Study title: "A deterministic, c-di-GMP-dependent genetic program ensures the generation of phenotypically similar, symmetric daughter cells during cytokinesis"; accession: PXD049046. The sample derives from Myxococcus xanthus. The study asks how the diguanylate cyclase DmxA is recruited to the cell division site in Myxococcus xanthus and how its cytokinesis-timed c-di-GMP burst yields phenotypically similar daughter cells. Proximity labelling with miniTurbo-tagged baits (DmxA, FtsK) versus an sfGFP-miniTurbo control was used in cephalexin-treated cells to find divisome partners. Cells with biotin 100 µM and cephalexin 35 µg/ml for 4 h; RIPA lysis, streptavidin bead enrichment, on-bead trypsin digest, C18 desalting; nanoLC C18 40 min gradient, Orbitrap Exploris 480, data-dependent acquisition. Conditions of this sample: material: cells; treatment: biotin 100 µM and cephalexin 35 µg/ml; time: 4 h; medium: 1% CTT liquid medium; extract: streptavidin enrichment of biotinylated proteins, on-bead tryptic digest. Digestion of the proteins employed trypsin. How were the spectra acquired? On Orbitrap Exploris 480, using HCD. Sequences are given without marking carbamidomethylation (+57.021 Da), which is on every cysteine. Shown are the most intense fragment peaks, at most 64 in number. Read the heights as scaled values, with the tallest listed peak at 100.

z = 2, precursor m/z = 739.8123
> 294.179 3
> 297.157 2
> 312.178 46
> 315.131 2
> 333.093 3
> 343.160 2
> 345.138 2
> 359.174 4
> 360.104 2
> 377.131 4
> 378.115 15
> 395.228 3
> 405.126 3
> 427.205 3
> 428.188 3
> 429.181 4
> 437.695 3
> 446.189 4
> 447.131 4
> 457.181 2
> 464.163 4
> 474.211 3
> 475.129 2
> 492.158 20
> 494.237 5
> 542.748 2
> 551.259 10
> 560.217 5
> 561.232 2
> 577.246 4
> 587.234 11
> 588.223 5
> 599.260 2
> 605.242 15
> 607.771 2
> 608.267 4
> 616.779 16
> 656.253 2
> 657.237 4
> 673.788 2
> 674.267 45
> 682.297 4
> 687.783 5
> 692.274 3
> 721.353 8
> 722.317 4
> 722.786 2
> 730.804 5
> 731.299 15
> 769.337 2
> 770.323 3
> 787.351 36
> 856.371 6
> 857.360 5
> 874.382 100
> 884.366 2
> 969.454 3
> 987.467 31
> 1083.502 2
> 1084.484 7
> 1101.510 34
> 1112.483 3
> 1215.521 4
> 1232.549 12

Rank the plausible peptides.
DMMNLSLSCDHR 0.99

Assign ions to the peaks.
312.178,y(2)
359.174,internal-MNL
360.104,b(3)-H2O
377.131,internal-MMN
378.115,b(3)
427.205,y(3)
429.181,y(7)-NH3(2+)
437.695,y(7)(2+)
464.163,a(4)
475.129,b(4)-NH3
492.158,b(4)
494.237,y(8)(2+)
542.748,y(9)-NH3(2+)
551.259,y(9)(2+)
577.246,a(5)
587.234,y(4)
605.242,b(5)
607.771,y(10)-H2O(2+)
608.267,y(10)-NH3(2+)
616.779,y(10)(2+)
656.253,y(5)-H2O
657.237,y(5)-NH3
673.788,y(11)-NH3(2+)
674.267,y(5)
682.297,y(11)(2+)
692.274,b(6)
730.804,parent-H2O(2+)
731.299,parent-NH3(2+)
769.337,y(6)-H2O
770.323,y(6)-NH3
787.351,y(6)
856.371,y(7)-H2O
857.360,y(7)-NH3
874.382,y(7)
969.454,y(8)-H2O
987.467,y(8)
1083.502,y(9)-H2O
1084.484,y(9)-NH3
1101.510,y(9)
1215.521,y(10)-NH3
1232.549,y(10)

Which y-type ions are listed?
y2, y3, y4, y5, y6, y7, y8, y9, y10 and y11.

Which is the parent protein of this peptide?
Dihydrolipoamide acetyltransferase component of pyruvate dehydrogenase complex (BHS09_20760, A0AAE6G1K5), residues 378 to 389; the same sequence is also encoded elsewhere (other genes: 2).

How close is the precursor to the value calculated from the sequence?
The calculated value is m/z 739.8129, and the resulting error is -0.8 ppm.

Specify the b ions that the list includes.
b3, b4, b5 and b6.